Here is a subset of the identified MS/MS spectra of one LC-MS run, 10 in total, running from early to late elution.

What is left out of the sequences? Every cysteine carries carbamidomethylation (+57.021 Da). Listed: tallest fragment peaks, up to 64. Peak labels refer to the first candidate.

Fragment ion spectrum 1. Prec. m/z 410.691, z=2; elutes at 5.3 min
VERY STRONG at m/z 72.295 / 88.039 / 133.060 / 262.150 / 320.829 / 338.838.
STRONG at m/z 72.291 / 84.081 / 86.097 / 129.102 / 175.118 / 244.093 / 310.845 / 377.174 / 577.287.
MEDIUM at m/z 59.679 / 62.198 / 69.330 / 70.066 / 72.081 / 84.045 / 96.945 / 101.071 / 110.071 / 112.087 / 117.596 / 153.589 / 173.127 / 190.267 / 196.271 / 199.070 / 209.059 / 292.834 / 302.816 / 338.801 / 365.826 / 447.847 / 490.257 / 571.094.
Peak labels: 175.118 y1 +R | 262.150 y2 +S | 377.174 y3 +D | 490.257 y4 +L | 577.287 y5 +S | 244.093 b2 +DQ | 88.039 a1 | 84.045 immonium Q-NH3 | 86.097 immonium L/I | 101.071 immonium Q | 112.087 immonium R-NH3
Peptide call: DQSLDSR 99%
Intensity explained: 32% | Protein: Signal peptidase I (lepB, A0A0K2GFH6) | Neutral mass: 819.367 Da

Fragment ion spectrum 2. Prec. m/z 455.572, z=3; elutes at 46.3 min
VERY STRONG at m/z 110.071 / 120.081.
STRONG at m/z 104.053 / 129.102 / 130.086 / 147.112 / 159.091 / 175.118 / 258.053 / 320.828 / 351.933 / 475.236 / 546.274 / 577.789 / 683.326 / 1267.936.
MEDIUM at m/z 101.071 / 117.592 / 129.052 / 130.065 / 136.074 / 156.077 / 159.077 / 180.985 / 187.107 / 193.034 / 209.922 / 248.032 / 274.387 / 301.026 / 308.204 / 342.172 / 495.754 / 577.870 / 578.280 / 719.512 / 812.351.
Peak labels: 175.118 y1 +R | 475.236 y4 +WGG | 546.274 y5 +A | 683.326 y6 +H | 342.172 y6^2 | 577.789 y11^2 | 110.071 immonium H | 159.091 immonium W
Peptide call: LPSALAEHAWGGR 90%
Intensity explained: 33% | Protein: Putative site-specific recombinase transmembrane protein (NITMOv2_1330, A0A0K2G9Y1) | Neutral mass: 1363.694 Da

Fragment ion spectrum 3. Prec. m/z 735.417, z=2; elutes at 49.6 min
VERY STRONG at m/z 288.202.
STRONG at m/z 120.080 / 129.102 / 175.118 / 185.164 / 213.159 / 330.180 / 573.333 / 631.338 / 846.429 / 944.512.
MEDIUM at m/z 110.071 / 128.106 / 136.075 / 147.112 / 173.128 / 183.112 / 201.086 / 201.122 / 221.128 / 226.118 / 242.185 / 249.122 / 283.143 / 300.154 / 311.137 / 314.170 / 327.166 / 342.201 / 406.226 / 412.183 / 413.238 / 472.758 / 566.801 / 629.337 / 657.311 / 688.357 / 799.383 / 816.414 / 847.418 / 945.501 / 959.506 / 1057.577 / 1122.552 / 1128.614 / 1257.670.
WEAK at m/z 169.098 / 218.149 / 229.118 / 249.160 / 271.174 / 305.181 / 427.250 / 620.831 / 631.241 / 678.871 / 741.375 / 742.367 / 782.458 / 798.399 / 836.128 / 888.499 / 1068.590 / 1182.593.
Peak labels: 175.118 y1 +R | 288.202 y2 +I | 573.333 y5 +GID | 688.357 y6 +D | 816.414 y7 +Q | 944.512 y8 +K | 472.758 y8^2 | 1257.670 y11 +EAL | 629.337 y11^2 | 678.871 y12^2 +V | 213.159 b2 +LV | 342.201 b3 +E | 413.238 b4 +A | 271.174 y2-NH3 | 798.399 y7-H2O | 799.383 y7-NH3 | 620.831 y11-NH3^2 | 185.164 a2 | 201.086 internal-EA | 229.118 internal-VE | 242.185 internal-LK | 300.154 internal-VEA | 314.170 internal-EAL
Peptide call: LVEALKQDGIDIR 99%
Intensity explained: 48% | Protein: Diaminopimelate decarboxylase (lysA, A0A0K2G781) | Neutral mass: 1468.819 Da
Likely interfering peptide: VTFYLSQPQTSAK (2+, m/z 735.38): 147.112 y1 | 201.122 b2 | 218.149 y2 | 305.181 y3 | 406.226 y4 | 631.338 y6 | 846.429 y8 | 959.506 y9

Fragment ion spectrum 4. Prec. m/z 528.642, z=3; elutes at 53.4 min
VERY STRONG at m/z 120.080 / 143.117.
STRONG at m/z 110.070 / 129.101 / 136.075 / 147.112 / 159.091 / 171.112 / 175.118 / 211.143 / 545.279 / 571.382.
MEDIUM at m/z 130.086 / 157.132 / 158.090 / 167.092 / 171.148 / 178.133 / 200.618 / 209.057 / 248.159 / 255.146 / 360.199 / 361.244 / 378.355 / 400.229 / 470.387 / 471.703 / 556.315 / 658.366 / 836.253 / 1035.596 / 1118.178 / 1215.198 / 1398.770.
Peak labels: 147.112 y1 +K | 248.159 y2 +T | 361.244 y3 +I | 571.382 y5 +PL | 1035.596 y9 | 171.112 b2 +AV | 129.101 y1-H2O | 130.086 y1-NH3 | 143.117 a2 | 211.143 internal-PL | 110.070 immonium H | 136.075 immonium Y
Peptide call: AVIAGHSYITPLITK 90%
Intensity explained: 50% | Protein: Response regulator, LuxR family (NITMOv2_4017, A0A0K2GHK1) | Neutral mass: 1582.904 Da

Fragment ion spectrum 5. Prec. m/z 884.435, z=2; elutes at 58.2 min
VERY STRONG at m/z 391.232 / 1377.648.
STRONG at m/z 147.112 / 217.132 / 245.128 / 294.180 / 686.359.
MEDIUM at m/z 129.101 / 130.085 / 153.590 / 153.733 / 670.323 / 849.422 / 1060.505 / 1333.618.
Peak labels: 147.112 y1 +K | 294.180 y2 +F | 391.232 y3 +P | 245.128 b2 +FP | 686.359 b6 | 849.422 b7 +Y | 1377.648 b12 | 129.101 y1-H2O | 130.085 y1-NH3 | 217.132 a2
Peptide call: FPVRADYPNTTDPFK 99%
Intensity explained: 88% | Protein: Cyanate hydratase (cynS, A0A0K2GAS4) | Neutral mass: 1766.855 Da

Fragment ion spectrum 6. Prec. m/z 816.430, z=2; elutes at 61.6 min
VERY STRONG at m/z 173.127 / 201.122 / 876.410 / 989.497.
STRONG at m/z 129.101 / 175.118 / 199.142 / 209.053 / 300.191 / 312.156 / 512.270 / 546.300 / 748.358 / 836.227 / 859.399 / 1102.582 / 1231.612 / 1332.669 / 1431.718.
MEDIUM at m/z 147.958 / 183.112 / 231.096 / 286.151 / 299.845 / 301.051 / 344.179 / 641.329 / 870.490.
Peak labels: 175.118 y1 +R | 546.300 y5 | 748.358 y7 +SD | 876.410 y8 +Q | 989.497 y9 +I | 1102.582 y10 +L | 1231.612 y11 +E | 1332.669 y12 +T | 1431.718 y13 +V | 201.122 b2 +TV | 300.191 b3 +V | 286.151 y2-NH3 | 859.399 y8-NH3 | 183.112 b2-H2O | 512.270 b5-H2O | 173.127 a2 | 199.142 internal-VV | 231.096 internal-TE | 344.179 internal-TEL
Peptide call: TVVTELIQSDATAQR 99%
Intensity explained: 82% | Protein: Lipid-A-disaccharide synthase (lpxB, A0A0K2GG48) | Neutral mass: 1630.845 Da

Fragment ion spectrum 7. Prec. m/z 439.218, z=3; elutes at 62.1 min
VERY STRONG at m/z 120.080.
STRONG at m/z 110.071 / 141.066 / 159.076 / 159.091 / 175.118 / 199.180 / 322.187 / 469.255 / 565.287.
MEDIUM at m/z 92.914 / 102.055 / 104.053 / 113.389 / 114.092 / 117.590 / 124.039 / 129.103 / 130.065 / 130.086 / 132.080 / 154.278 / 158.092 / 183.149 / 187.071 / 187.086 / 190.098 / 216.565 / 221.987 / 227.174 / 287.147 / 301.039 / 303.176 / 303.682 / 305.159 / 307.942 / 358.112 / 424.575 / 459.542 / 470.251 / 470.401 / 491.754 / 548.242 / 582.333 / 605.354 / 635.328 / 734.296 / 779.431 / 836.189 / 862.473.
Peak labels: 175.118 y1 +R | 322.187 y2 +F | 469.255 y3 +F | 582.333 y4 +L | 491.754 y7^2 +RED | 565.287 y8^2 +F | 187.071 b2 +GE | 734.296 b6 | 158.092 y1-NH3 | 305.159 y2-NH3 | 159.076 a2 | 548.242 internal-FRED | 102.055 immonium E | 120.080 immonium F
Peptide call: GEFREDLFFR 99%
Intensity explained: 46% | Protein: Sigma-54 dependent transcriptional regulator (atoC, A0A0K2GEN3) | Neutral mass: 1314.632 Da

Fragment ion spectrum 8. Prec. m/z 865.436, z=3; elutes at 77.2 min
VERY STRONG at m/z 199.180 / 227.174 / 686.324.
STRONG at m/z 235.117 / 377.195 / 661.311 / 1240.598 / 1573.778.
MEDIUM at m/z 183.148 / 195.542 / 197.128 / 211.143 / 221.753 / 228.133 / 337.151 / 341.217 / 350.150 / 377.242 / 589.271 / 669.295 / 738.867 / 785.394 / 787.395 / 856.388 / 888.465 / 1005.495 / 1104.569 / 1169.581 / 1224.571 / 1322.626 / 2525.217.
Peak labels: 377.195 y3 +AMR | 589.271 y5 +PD | 686.324 y6 +P | 785.394 y7 +V | 1169.581 y10 +QQQ | 1240.598 y11 +A | 738.867 y13^2 +HV | 1573.778 y14 +P | 787.395 y14^2 | 227.174 b2 +IL | 669.295 y6-NH3 | 199.180 a2 | 197.128 internal-VP | 228.133 internal-VQ | 235.117 internal-PH | 341.217 internal-LVQ | 350.150 internal-MAF
Peptide call: ILVQSMAFMPHVAQQQVPPDAMR 90%
Intensity explained: 73% | Protein: Putative UDP-alpha-N-acetylglucosamine 3-alpha-N-acetyl-L-fucosaminyltransferase (NITMOv2_3490, A0A0K2GGZ6) | Neutral mass: 2593.286 Da

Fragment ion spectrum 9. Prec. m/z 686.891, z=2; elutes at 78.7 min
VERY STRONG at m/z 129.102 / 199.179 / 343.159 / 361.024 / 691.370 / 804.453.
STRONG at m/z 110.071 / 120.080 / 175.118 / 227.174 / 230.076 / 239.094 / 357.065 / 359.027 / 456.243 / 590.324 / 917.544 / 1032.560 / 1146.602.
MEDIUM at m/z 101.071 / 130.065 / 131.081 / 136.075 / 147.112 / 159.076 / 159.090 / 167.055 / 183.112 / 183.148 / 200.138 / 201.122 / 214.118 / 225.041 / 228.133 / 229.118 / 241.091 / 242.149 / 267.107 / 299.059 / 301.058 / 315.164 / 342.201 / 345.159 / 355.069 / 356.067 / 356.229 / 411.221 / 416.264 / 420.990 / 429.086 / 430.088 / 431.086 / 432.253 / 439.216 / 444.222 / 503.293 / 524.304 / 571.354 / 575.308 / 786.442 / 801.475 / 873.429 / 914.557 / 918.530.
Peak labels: 175.118 y1 +R | 432.253 y4 +GLS | 503.293 y5 +A | 590.324 y6 +S | 691.370 y7 +T | 804.453 y8 +L | 917.544 y9 +L | 1032.560 y10 +D | 1146.602 y11 +N | 227.174 b2 +LL | 456.243 b4 +ND | 786.442 y8-H2O | 439.216 b4-NH3 | 199.179 a2 | 131.081 internal-SA-CO | 159.076 internal-SA | 183.112 internal-LS-H2O | 200.138 internal-LN-CO | 201.122 internal-LS | 228.133 internal-LN | 229.118 internal-DL | 230.076 internal-ND | 242.149 internal-AGL | 342.201 internal-DLL | 343.159 internal-LND
Peptide call: LLNDLLTSAGLSR 99%
Intensity explained: 56% | Protein: Type-4 uracil-DNA glycosylase (udgA, A0A0K2GAD7) | Neutral mass: 1371.767 Da

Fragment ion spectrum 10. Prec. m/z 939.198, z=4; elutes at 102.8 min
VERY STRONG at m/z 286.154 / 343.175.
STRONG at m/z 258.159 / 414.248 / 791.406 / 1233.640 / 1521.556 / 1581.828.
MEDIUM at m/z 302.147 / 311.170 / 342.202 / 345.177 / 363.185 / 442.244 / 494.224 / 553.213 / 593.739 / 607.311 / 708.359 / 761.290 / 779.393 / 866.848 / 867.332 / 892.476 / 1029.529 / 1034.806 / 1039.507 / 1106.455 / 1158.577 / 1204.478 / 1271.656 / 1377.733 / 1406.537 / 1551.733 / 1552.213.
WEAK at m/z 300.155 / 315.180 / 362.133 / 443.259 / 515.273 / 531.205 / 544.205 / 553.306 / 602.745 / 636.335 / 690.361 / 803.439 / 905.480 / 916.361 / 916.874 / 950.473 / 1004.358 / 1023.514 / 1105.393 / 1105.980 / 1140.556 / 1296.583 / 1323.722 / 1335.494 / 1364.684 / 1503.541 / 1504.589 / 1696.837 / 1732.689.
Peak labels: 363.185 y3 +ESK | 494.224 y4 +M | 607.311 y5 +L | 708.359 y6 +T | 779.393 y7 +A | 892.476 y8 +I | 1029.529 y9 +H | 515.273 y9^2 | 1158.577 y10 +E | 1271.656 y11 +I | 636.335 y11^2 | 1581.828 y14 +PNV | 791.406 y14^2 | 1696.837 y15 +D | 1034.806 y28^3 | 286.154 b2 +VW | 343.175 b3 +G | 442.244 b4 +V | 345.177 y3-H2O | 1140.556 y10-H2O | 258.159 a2 | 315.180 a3 | 414.248 a4 | 302.147 internal-PGF | 311.170 internal-PNV | 342.202 internal-VIE
Peptide call: VWGVPIPGFTCGSCHTVMADPNVIEHIATLMESK 90%
Intensity explained: 63% | Protein: Isoleucine--tRNA ligase (ileS, A0A0K2G8W7) | Neutral mass: 3752.763 Da

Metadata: Organism(s): Nitrospira moscoviensis. Conditions of this sample: run type: fraction series; strain: M-1; genome: NZ_CP011801.1; material: cells; medium: NOB mineral salts medium with nitrite; setting: membrane bioreactor, steady state; extract: soluble protein fraction, high pH reversed-phase fractionated; fraction: high pH fraction 8. Enzymatic digestion was performed using trypsin. Recorded on Q Exactive.